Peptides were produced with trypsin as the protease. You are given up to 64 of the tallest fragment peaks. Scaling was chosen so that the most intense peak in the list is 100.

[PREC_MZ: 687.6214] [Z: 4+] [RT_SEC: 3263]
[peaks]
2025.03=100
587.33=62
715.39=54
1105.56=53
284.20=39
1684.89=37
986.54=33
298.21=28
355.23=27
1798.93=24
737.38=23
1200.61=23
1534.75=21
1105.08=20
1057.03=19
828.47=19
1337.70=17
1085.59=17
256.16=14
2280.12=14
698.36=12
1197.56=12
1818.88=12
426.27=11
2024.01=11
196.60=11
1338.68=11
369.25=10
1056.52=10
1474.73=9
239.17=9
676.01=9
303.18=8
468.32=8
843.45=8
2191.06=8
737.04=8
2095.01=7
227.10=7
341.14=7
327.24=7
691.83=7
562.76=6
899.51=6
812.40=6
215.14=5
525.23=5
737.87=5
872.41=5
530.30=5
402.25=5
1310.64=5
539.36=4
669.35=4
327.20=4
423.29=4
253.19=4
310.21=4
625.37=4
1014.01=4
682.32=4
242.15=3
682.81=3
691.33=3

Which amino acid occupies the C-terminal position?
It is arginine (R).

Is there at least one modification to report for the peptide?
No reportable modification.

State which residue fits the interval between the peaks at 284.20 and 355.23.
A difference of 71.03 is observed; it matches alanine (A), residue mass 71.04.

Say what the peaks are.
227.10 int PE
242.15 int LQ
256.16 int ALA
284.20 b_3+
298.21 int LAL
303.18 y_2+
327.24 a_4+
341.14 int PEN
355.23 b_4+
369.25 int LALA
402.25 y_3+
468.32 b_5+
525.23 int PSPEN
530.30 y_4+
539.36 b_6+
587.33 y_5+
669.35 y_12++
698.36 y_6-NH3+
715.39 y_6+
737.04 y_20+++
737.87 y_13++
828.47 y_7+
899.51 y_8+
986.54 y_9+
1056.52 y_19++
1085.59 y_10+
1105.08 y_20++
1200.61 y_11+
1337.70 y_12+
1474.73 y_13+
1684.89 y_15+
1798.93 y_16+
2025.03 y_18+
2095.01 y_19-NH3+
2191.06 y_20-H2O+
2280.12 y_21+

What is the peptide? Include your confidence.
{"AVLALAPSPENPIHHDVSALQGQVQR": "very strong"}

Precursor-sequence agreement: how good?
From the calculated m/z, 687.6201, an error of +1.8 ppm follows.

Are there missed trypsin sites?
No missed cleavages.

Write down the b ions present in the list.
b3, b4, b5 and b6.